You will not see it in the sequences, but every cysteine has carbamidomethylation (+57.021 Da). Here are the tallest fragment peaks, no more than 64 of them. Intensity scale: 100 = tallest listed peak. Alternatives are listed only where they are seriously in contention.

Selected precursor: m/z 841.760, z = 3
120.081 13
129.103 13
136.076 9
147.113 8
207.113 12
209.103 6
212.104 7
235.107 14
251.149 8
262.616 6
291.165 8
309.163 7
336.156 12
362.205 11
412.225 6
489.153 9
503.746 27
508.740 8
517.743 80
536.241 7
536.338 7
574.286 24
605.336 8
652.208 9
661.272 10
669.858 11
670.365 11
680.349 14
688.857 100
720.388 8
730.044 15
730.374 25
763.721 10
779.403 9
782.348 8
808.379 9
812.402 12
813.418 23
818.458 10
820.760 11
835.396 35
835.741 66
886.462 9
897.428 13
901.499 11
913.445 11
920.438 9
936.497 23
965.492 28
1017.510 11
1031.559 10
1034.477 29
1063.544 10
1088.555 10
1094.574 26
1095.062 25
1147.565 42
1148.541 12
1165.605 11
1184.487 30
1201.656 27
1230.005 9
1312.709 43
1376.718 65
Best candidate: SFTPHQQAHIPNSIM[+15.9949]TILEASGK
Confidence in the match: very high
Mods: oxidation on M15; Chemical formula: C110H175N31O35S; Cleavages seen: 11 of 22; Neutral mass: 2522.258 Da; Residues whose order the peaks leave open: S1-F2, P4-A8, P11-N12, S13-I14, T16-E19, S21-G22
Assignments: 688.86 y13^2+, 517.74 b9^2+, 835.74 prec-H2O^3+, 1376.72 y13, 1312.71 y13-CH4SO, 1147.57 b10, 1034.48 b9, 965.49 y9, 1094.57 y20^2+, 730.37 y20^3+ isotope, 574.29 b10^2+, 730.04 y20^3+, 235.11 b2, 680.35 y13-NH3^2+, 129.10 y1-H2O, 897.43 b8, 120.08 imm F, 336.16 b3, 207.11 a2, 1165.61 y11, 901.50 y9-CH4SO, 362.21 y4, 818.46 y8, 808.38 b7-H2O, 291.17 y3, 251.15 internal HI, 508.74 b9-H2O^2+, 147.11 y1, 212.10 internal PN, 209.10 internal AH

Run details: Species: Homo sapiens. Conditions of this sample: run type: fraction series; strain: HEK293; material: cells; dose: 250 µg peptide; fraction: 04. Enzymatic digestion was performed using trypsin. Fragmentation type: HCD.